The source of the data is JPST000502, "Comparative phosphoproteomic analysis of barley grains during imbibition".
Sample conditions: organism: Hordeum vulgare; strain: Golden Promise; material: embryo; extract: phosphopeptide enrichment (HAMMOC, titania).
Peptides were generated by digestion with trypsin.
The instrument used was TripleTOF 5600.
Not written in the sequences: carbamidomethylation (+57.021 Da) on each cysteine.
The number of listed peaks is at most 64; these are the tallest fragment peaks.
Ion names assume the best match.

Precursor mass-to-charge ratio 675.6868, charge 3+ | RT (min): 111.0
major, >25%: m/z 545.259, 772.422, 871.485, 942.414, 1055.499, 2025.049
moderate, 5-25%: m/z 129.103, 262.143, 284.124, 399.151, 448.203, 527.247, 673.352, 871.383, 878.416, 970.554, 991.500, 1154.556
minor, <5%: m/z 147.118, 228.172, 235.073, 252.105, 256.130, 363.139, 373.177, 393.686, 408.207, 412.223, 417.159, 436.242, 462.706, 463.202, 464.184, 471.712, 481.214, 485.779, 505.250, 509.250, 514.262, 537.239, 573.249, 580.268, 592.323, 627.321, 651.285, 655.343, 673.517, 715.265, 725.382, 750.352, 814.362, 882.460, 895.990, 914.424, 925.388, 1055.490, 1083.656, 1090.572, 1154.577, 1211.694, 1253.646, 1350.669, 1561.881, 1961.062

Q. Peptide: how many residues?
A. Its length is 19 residues.

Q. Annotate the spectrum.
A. 262.143 is y(2); 448.203 is y(4); 545.259 is y(5); 673.352 is y(6); 772.422 is y(7); 871.485 is y(8); 436.242 is y(8)++; 970.554 is y(9); 485.779 is y(9)++; 1083.656 is y(10); 1211.694 is y(12); 1561.881 is y(15); 895.990 is y(17)++; 235.073 is b(2); 464.184 is b(4); 814.362 is b(7); 871.383 is b(8); 942.414 is b(9); 471.712 is b(9)++; 1055.490 is b(10); 1154.556 is b(11); 1253.646 is b(12); 627.321 is b(12)++; 882.460 is b(17)++; 129.103 is y(1)-H2O; 373.177 is y(3)-H2O; 527.247 is y(5)-H2O; 655.343 is y(6)-H2O; 537.239 is b(5)-CH4SO; 651.285 is b(6)-CH4SO; 750.352 is b(7)-CH4SO; 878.416 is b(9)-CH4SO; 925.388 is b(9)-NH3; 462.706 is b(9)-H2O++; 463.202 is b(9)-NH3++; 991.500 is b(10)-CH4SO; 1090.572 is b(11)-CH4SO; 2025.049 is precursor; 228.172 is internal VK; 284.124 is internal PGE; 399.151 is internal PGED; 412.223 is internal KPGE; 481.214 is internal TQHN

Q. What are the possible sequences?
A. SM[+15.9949]TQHNVGALVVVKPGEDK
Estimated probability: 99%

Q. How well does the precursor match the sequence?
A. The error is +1.2 ppm relative to the theoretical m/z of 675.6860.

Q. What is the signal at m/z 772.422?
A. That peak, m/z 772.422, is y(7): the last 7 residues (VKPGEDK), charge 1+.

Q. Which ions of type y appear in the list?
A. y2, y4, y5, y6, y7, y8, y9, y10, y12, y15 and y17.